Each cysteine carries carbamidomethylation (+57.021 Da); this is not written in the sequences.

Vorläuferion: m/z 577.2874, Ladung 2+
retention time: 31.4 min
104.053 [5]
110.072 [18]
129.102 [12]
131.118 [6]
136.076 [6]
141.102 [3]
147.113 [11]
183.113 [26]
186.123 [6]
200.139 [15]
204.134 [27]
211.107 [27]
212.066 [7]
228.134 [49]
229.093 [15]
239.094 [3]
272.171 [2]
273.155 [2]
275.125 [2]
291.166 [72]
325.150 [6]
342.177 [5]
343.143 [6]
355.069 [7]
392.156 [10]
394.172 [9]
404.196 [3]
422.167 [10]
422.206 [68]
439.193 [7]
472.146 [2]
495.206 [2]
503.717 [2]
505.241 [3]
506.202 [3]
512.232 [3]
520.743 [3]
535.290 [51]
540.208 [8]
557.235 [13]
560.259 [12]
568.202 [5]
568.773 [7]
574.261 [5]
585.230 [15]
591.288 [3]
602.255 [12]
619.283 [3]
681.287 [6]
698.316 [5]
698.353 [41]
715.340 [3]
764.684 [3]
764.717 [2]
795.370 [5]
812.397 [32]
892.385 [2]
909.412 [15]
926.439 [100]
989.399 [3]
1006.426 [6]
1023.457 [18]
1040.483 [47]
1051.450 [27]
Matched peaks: {"147.113": "y1", "204.134": "y2", "291.166": "y3", "422.206": "y4", "535.290": "y5", "698.353": "y6", "812.397": "y7", "926.439": "y8", "1040.483": "y9", "520.743": "y9 2+", "228.134": "b2", "342.177": "b3", "619.283": "b5", "129.102": "y1-H2O", "186.123": "y2-H2O", "273.155": "y3-H2O", "404.196": "y4-H2O", "795.370": "y7-NH3", "909.412": "y8-NH3", "1023.457": "y9-NH3", "512.232": "y9-NH3 2+", "211.107": "b2-NH3", "325.150": "b3-NH3", "439.193": "b4-NH3", "602.255": "b5-NH3", "715.340": "b6-NH3", "200.139": "a2", "591.288": "a5", "568.773": "parent-NH3 2+", "229.093": "int. NN", "392.156": "int. NNY", "505.241": "int. NNYL", "506.202": "int. NNNY", "104.053": "M immonium", "136.076": "Y immonium"}
Best match: LNNNYLMSGK
Est. probability: 99%
Modified residues: none
Elemental formula: C49H80N14O16S
Matched intensity: 76%
Backbone bonds with an ion: 9 of 9
Organism: Homo sapiens

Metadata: The sample derives from Homo sapiens. Conditions of this sample: strain: U2OS; material: cells; extract: SUMO-modified peptides enriched; method: Q Exactive HF, fractionated; fraction: fraction 4. Digested with trypsin. Precursor fragmentation: HCD.